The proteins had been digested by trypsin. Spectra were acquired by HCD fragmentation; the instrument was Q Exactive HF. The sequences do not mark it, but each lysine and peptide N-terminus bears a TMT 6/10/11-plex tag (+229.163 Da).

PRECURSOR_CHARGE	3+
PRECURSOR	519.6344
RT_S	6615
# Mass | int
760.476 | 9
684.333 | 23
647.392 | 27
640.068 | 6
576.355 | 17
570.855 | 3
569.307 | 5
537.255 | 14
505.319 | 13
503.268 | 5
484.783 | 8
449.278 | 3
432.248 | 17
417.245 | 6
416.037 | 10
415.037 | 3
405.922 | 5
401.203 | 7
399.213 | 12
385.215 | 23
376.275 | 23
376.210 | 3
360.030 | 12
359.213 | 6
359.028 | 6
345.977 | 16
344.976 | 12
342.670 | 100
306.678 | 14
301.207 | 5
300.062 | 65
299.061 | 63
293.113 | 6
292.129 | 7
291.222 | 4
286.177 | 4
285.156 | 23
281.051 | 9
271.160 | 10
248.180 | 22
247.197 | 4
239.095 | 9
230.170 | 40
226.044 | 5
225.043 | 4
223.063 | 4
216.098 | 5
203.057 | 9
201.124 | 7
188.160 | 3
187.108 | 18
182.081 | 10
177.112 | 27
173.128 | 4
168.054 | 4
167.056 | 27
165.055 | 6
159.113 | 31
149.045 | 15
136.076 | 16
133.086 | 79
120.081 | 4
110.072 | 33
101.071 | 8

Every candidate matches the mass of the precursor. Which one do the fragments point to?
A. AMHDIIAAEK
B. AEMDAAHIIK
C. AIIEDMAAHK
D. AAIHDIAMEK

A

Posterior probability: 0.99
Explained peaks: imm(H) (110.072); cleaved tag (230.170); b3++ (285.156); b1 (301.207); b4++ (342.670); y1 (376.275); b5++ (399.213); b2 (432.248); y2 (505.319); b3 (569.307); y3 (576.355); y4 (647.392); b4 (684.333); y5 (760.476)